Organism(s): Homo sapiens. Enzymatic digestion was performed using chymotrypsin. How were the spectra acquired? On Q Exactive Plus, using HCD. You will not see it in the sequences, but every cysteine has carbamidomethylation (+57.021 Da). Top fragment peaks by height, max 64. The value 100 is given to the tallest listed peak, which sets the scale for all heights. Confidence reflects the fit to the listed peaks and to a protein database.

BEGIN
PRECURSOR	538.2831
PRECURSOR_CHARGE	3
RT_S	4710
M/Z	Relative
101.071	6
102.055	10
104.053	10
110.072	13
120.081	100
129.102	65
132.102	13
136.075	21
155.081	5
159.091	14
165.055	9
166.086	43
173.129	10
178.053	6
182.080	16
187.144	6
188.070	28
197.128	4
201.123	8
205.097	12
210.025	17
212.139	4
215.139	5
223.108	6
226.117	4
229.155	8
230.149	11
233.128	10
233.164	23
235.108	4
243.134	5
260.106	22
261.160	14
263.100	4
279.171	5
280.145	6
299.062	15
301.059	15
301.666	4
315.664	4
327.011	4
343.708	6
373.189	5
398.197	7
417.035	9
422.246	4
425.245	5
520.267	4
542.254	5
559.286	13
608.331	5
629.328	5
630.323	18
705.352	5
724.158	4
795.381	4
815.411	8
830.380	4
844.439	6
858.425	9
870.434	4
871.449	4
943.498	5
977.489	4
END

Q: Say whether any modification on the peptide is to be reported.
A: No, none.

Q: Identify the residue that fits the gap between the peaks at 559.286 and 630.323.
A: Delta = 71.037; match: alanine (A) (residue mass 71.037).

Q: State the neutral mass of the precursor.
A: 1611.827 Da. Working: subtract the proton mass 1.00728 from the m/z, then multiply by 3.

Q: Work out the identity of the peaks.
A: imm Q 101.07, imm F 120.08, y1 166.09, y3(2+) 197.13, b2-H2O 212.14, b2 230.15, b5(2+) 280.15, b6(2+) 315.66, b5-NH3 542.25, b5 559.29, y5 608.33, b6 630.32, b8 858.43, y7 870.43

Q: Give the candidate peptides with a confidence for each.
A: KTSQNALDFNTKVF - near certain

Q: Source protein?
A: Phospholipid-transporting ATPase IA (ATP8A1, Q9Y2Q0), residues 928 to 941.